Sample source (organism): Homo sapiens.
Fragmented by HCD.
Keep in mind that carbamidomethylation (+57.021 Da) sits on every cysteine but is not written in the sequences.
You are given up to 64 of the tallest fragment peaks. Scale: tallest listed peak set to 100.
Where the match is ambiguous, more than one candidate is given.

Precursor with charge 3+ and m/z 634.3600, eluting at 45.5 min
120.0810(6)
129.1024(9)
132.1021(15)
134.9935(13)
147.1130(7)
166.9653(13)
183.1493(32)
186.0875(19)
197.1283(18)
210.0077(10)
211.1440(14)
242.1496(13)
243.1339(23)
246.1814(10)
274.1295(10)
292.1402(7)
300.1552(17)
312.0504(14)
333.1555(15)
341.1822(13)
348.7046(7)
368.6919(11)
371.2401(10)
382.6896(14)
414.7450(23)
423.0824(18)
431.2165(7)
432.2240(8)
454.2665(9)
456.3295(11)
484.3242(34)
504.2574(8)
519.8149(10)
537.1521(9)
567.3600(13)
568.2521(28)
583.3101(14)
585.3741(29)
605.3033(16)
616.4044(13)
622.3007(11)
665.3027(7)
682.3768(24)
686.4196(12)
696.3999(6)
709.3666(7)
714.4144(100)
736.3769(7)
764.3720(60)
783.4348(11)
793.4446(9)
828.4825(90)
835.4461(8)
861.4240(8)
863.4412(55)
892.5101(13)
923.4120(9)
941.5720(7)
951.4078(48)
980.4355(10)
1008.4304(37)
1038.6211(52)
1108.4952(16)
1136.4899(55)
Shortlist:
1. GPHFEPVVPLPDKIEVK | 90%
Molecular formula: C90H141N21O24
Calculated monoisotopic mass: 1900.0458 Da
Share of listed intensity explained: 48%
Cleavages seen: 10 of 16
Protein: E3 SUMO-protein ligase RanBP2 (RANBP2, P49792)
Protein's organism: Homo sapiens
Residues whose order the peaks leave open: G1-H3, F4-E5, P11-D12, K13-E15
Peak identities:
147.11 → y1
246.18 → y2
616.40 → y5
828.48 → y7
414.75 → y7++
941.57 → y8
1038.62 → y9
519.81 → y9++
292.14 → b3
568.25 → b5
665.30 → b6
333.16 → b6++
764.37 → b7
382.69 → b7++
863.44 → b8
432.22 → b8++
129.10 → y1-H2O
274.13 → b3-H2O
736.38 → a7
835.45 → a8
183.15 → int PL-CO
197.13 → int PV
211.14 → int PL
243.13 → int IE
341.18 → int PDK
454.27 → int LPDK
583.31 → int PDKIE
682.38 → int PDKIEV
120.08 → imm. F